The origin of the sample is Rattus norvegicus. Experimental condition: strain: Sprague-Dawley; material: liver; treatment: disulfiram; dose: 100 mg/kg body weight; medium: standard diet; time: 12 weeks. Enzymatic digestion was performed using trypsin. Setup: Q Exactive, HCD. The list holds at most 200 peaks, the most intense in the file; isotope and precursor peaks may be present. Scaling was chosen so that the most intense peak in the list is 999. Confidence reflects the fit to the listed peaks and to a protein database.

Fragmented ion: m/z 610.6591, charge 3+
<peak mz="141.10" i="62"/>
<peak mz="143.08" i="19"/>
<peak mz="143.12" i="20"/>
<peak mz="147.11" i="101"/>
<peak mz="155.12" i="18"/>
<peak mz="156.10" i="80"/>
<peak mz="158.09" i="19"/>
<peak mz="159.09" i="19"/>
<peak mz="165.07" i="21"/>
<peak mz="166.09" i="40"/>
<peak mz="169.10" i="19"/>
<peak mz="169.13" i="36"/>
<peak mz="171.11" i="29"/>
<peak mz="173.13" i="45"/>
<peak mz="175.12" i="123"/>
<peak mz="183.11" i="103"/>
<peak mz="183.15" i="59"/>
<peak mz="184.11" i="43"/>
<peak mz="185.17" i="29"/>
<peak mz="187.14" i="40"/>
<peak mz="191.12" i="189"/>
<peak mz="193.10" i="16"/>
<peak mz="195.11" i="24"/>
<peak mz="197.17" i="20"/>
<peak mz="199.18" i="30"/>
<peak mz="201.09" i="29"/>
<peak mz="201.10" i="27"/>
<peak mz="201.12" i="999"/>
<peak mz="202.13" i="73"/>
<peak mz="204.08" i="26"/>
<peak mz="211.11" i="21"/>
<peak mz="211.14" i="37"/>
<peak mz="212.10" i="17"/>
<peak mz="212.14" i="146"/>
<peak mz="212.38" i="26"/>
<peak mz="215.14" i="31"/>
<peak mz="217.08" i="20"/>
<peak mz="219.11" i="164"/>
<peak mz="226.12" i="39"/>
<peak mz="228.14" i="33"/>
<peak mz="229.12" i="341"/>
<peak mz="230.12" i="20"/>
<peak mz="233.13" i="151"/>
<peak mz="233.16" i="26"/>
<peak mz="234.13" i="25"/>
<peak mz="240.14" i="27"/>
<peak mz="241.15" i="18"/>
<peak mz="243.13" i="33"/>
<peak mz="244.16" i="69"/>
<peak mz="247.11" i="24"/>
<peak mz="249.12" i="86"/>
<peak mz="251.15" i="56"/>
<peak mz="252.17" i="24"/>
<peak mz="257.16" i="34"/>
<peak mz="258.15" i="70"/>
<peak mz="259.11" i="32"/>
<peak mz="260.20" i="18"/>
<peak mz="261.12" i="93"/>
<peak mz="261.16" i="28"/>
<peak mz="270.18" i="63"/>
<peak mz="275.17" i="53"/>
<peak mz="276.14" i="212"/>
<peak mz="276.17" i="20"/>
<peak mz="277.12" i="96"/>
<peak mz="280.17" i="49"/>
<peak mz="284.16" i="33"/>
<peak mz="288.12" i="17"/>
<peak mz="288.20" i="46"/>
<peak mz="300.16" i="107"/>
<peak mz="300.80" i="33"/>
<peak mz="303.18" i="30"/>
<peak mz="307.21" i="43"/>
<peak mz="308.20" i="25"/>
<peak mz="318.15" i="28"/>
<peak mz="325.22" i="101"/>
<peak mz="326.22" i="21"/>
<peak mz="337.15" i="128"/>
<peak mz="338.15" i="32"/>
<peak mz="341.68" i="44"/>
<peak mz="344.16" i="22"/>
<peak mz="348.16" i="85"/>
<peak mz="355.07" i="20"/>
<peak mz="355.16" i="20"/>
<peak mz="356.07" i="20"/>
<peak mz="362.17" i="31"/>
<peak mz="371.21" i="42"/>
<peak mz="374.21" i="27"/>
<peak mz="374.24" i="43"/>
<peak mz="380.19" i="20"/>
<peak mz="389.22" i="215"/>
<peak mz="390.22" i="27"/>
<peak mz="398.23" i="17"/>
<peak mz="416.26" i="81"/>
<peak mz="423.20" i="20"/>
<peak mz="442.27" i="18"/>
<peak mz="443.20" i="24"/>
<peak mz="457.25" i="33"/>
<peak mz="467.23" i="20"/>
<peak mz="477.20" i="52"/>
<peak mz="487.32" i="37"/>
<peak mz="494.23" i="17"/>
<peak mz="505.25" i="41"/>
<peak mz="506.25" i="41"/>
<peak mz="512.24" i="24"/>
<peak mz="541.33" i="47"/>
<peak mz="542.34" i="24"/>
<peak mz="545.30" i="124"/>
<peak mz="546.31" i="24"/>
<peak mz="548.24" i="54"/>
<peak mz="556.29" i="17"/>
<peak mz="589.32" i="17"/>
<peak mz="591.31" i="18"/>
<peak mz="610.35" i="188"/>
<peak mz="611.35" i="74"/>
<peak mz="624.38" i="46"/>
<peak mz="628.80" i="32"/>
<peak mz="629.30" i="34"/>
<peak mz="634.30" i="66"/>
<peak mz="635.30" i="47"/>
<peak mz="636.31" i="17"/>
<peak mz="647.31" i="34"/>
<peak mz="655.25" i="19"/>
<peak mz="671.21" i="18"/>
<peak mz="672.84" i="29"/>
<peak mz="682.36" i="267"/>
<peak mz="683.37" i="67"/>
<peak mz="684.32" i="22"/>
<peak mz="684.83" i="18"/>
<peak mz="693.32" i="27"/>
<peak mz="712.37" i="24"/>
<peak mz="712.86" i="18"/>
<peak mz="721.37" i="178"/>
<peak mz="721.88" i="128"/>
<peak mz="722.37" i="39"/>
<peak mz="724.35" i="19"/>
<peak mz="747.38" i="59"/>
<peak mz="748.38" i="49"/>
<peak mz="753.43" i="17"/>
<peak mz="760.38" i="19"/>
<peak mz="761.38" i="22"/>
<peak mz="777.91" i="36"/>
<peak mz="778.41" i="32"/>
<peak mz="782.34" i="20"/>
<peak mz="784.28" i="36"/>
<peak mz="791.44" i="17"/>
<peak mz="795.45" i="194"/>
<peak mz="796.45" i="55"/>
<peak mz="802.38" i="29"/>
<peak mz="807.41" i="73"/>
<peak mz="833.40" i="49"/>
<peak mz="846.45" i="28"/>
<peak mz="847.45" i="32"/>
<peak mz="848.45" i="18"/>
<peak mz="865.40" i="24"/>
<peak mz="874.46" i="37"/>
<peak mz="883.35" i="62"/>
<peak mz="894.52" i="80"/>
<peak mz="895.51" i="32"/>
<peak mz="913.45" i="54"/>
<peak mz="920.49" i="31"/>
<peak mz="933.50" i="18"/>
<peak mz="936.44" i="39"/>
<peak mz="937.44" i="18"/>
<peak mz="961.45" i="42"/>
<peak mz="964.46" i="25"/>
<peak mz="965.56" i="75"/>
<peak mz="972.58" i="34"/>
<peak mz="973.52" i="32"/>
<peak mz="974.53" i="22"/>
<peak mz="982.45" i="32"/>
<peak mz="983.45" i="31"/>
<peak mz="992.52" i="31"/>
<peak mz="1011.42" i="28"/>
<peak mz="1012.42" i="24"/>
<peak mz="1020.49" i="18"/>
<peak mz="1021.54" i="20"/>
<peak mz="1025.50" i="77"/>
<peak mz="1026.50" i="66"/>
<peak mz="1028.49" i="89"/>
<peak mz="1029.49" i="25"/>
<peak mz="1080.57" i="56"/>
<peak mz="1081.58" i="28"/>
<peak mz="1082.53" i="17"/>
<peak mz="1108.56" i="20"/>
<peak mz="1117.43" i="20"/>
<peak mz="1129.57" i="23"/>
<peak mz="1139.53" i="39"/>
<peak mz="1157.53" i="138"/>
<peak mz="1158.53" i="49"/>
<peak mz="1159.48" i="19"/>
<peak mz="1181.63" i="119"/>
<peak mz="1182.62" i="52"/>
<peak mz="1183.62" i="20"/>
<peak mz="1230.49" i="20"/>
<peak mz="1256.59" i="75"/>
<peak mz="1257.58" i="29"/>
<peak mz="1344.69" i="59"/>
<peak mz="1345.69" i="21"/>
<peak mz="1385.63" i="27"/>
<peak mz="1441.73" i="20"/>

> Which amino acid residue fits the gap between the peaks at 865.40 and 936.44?
The gap equals 71.04 and corresponds to alanine (A), which has a residue mass of 71.04.

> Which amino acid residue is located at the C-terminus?
Arginine, written R.

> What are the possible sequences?
M(ox)KLPYTDAVLHEIQR (prob. 99%)

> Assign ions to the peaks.
y1-NH3 (158.09), y1 (175.12), b3++ (195.11), b2-CH4SO (212.14), b2-NH3 (259.11), b2 (276.14), internal TDA (288.12), y2 (303.18), b3-CH4SO (325.22), b3-CH4SO M+1 (326.22), y5++ (341.68), internal PYT-H2O (344.16), internal PYT (362.17), b3-H2O (371.21), internal LPY (374.21), internal LHE (380.19), b3 (389.22), b3 M+1 (390.22), y6++ (398.23), y3 (416.26), internal PYTD (477.20), y4 (545.30), y4 M+1 (546.31), internal PYTDA (548.24), p-CH4SO+++ (589.32), y10++ (591.31), internal PYTDAV (647.31), y11++ (672.84), y5 (682.36), y5 M+1 (683.37), y12-H2O++ (712.37), y12-NH3++ (712.86), y12++ (721.37), y12++ M+1 (721.88), y12++ M+2 (722.37), y13++ (777.91), y13++ M+1 (778.41), y6 (795.45), y6 M+1 (796.45), b7 (865.40), y7 (894.52), b8 (936.44), b8 M+1 (937.44), y8 (965.56), y9 (1080.57), y9 M+1 (1081.58), y10 (1181.63), y11 (1344.69), y11 M+1 (1345.69), y12 (1441.73)
Probably co-isolated: DIAFEVEDC(cam)EHIVQK [z=3] - y1 (147.11), b2 (229.12), y2 (275.17), b3 (300.16), y3 (374.24), y4 (487.32), y5 (624.38), y6 (753.43), y7 (913.45), y8 (1028.49), y9 (1157.53), y10 (1256.59), y11 (1385.63)